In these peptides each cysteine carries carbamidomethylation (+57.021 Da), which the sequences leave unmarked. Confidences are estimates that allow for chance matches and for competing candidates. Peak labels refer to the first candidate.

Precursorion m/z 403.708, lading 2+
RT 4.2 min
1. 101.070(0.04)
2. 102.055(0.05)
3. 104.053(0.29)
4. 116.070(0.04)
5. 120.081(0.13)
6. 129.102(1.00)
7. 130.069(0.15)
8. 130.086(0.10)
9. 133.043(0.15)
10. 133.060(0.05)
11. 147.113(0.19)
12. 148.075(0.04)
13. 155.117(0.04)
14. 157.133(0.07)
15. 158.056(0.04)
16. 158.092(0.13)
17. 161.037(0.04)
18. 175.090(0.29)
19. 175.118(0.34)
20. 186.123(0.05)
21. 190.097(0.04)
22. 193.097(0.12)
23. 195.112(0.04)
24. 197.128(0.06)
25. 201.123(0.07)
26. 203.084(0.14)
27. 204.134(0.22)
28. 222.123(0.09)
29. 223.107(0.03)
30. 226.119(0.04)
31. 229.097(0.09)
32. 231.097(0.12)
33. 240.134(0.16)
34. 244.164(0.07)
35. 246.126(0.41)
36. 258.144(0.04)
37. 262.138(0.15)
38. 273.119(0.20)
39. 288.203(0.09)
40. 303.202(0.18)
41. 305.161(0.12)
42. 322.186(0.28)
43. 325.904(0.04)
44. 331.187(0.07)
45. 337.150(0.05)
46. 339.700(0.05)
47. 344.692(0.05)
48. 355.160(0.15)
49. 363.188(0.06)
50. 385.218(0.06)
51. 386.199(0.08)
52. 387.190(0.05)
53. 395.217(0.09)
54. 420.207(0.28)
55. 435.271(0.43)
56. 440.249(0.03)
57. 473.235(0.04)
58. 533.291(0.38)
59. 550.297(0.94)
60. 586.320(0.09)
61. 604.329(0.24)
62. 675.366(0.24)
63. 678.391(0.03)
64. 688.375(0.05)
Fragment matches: y_1 147.113; y_2 262.138; y_3 363.188; y_4 420.207; y_5 533.291; y_6 604.329; y_7 675.366; b_2 203.084; y_1-H2O 129.102; y_1-NH3 130.086; y_5-H2O^2 258.144; y_6-H2O 586.320; a_2 175.090; a_3 246.126; imm M 104.053
Match: MAAIGTDK
Chance of being right: 80%
Other candidates: MAALGTDK, probability 20%
Mass alone cannot separate the I and L versions.
Neutral mass: 805.401 Da

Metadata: Conditions of this sample: material: cells. Proteolytic enzyme: trypsin. MS used: Orbitrap Fusion Lumos.